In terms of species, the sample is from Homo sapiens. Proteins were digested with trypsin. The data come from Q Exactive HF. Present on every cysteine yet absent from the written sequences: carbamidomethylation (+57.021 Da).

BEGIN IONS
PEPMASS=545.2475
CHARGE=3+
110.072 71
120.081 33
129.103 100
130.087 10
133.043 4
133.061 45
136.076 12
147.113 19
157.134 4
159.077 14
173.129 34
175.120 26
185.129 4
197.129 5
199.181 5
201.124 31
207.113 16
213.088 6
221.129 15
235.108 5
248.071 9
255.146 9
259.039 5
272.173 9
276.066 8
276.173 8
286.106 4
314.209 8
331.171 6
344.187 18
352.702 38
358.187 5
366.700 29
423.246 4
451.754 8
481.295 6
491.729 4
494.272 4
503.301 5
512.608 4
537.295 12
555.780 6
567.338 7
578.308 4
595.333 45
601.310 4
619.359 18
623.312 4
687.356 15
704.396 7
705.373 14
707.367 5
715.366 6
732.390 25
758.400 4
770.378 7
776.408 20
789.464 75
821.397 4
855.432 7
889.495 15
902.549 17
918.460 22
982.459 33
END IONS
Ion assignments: 120.081 imm(F); 129.103 y1-H2O; 130.087 y1-NH3; 133.043 imm(C(cam)); 147.113 y1; 248.071 a2; 276.066 b2; 491.729 y8++; 555.780 y9++; 623.312 y5; 770.378 y6; 918.460 y8-CH4SO; 982.459 y8
Likeliest peptide: DCTFKPDFEM(+15.99)TVK
Estimated confidence: 0.90
PTMs: oxidation on M10; Formula: C71H108N16O24S2; Precursor mass error: +2.6 ppm; Backbone bonds with an ion: 6 of 12; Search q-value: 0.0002; Observed mass: 1632.721 Da; Stretches of unproven order: D1-C2, T3-F4, P6-D7, E9-V12